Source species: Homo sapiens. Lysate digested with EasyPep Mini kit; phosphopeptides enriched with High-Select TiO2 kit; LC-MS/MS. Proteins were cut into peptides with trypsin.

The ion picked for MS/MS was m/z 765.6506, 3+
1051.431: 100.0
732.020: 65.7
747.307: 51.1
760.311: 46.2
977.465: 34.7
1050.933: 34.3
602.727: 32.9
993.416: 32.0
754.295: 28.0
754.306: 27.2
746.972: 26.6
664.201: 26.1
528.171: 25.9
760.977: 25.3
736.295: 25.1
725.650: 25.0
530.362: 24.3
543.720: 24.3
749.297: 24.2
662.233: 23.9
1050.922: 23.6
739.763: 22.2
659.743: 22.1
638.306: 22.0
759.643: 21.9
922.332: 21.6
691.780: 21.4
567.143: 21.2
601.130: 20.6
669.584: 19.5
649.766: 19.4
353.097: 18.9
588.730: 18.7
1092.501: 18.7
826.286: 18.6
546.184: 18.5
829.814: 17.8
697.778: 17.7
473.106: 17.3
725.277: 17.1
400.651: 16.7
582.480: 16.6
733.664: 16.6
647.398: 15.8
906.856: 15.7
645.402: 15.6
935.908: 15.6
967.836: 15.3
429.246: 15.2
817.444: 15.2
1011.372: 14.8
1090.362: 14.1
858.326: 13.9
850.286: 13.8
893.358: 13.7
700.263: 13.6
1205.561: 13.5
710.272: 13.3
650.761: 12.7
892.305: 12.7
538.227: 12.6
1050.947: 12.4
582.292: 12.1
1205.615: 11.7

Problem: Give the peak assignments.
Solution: [(645.40, "y6"), (817.44, "y8 +GD"), (977.47, "y9 +C[+57.0215]"), (1092.50, "y10 +D"), (935.91, "y16^2"), (993.42, "y17^2 +D"), (1050.93, "y18^2 +D"), (538.23, "b5"), (710.27, "b7 +GD"), (1090.36, "b9 +HY[+79.9663]"), (659.74, "b11^2 +LD"), (739.76, "b12^2 +C[+57.0215]"), (759.64, "parent-H2O^3")]

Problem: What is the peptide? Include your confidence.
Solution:
* GHDDLGDHY[+79.9663]LDC[+57.0215]GDLSNALK (very strong, 99%)

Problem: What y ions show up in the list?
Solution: y6, y8, y9, y10, y16, y17 and y18.

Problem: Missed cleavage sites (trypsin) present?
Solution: Missed sites: 0.